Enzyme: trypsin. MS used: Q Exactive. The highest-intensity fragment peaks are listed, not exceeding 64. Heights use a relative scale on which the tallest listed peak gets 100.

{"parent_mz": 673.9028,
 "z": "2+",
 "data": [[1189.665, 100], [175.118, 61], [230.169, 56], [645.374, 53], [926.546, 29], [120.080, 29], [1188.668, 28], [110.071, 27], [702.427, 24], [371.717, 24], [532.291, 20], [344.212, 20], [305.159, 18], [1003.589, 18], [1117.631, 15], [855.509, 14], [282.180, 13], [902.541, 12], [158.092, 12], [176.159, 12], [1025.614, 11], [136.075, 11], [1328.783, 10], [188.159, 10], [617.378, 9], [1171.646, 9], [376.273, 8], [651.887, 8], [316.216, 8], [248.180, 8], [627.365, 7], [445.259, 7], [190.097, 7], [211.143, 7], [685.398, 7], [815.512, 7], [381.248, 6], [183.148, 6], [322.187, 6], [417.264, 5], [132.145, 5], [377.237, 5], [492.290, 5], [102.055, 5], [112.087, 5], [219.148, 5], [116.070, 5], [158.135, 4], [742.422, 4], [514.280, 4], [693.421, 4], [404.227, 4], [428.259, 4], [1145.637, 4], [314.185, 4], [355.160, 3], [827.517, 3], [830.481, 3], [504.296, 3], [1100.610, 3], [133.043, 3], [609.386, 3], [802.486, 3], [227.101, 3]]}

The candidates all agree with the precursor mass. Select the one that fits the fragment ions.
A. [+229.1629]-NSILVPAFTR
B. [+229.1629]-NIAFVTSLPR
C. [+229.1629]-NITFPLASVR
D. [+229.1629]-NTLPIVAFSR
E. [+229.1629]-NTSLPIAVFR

Selected: E, [+229.1629]-NTSLPIAVFR. Series b and y, matched ions: 3 for A, 3 for B, 3 for C, 5 for D and 15 for E.

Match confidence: almost certain
Assignments:
y1: 175.12
y2: 322.19
y4: 492.29
y6: 702.43
y7: 815.51
y8: 902.54
y9: 1003.59
b1: 344.21
b2: 445.26
b3: 532.29
b4: 645.37
b5: 742.42
b6: 855.51
b7: 926.55
b8: 1025.61
y1-NH3: 158.09
y2-NH3: 305.16
y3-NH3: 404.23
y6-NH3: 685.40
b3-H2O: 514.28
b4-H2O: 627.37
a1: 316.22
a2: 417.26
a3: 504.30
a4: 617.38
a6: 827.52
LP-CO internal: 183.15
LP internal: 211.14
PIA internal: 282.18
PIAV internal: 381.25
imm R-NH3: 112.09
imm F: 120.08
tag ion: 230.17